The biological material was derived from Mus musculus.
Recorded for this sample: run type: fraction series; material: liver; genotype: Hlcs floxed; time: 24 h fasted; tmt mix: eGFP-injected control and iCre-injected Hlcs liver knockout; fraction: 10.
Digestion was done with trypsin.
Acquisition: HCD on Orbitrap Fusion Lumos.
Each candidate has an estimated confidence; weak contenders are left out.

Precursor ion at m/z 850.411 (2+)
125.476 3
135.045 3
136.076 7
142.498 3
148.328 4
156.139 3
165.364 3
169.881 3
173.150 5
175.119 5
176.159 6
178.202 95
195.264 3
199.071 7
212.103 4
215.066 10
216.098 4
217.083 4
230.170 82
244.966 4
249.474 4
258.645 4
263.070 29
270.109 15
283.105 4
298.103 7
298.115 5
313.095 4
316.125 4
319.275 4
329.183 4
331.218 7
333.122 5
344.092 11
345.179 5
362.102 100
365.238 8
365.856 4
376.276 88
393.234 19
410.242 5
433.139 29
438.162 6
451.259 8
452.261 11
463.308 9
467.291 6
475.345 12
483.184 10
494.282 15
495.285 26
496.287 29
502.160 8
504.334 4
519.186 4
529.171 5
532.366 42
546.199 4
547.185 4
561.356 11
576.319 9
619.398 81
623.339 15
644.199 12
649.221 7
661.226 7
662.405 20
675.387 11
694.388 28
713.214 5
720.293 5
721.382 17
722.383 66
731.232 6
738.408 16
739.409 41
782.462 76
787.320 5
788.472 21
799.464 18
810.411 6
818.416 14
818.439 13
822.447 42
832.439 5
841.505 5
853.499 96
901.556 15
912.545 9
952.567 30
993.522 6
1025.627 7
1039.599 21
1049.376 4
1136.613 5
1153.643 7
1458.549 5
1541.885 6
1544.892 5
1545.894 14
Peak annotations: y1 = 376.276, y2 = 475.345, y3 = 532.366, y4 = 619.398, y5 = 782.462, y6 = 853.499, y7 = 952.567, y8 = 1039.599, y9 = 1153.643, b2 = 215.066, b3 = 362.102, b4 = 433.139, b5 = 547.185, b6 = 661.226, y9-NH3 = 1136.613, b3-CH4SO = 298.103, b3-H2O = 344.092, b5-CH4SO = 483.184, b5-H2O = 529.171, b6-NH3 = 644.199, b7-NH3 = 731.232, a5 = 519.186, parent-CH4SO 2+ = 818.416, int DM(+15.99) = 263.070, int NNS-H2O = 298.115, int NNS = 316.125, int M(+15.99)AN = 333.122, imm(Y) = 136.076, cleaved tag = 230.170
Assignment: (+42.01)-GDM(+15.99)ANNSVAYSGVK(+229.16)
Match confidence: 99%
Runners-up: none found
Monoisotopic mass: 1698.8086 Da
Bonds covered: 12 of 13
Organism: Mus musculus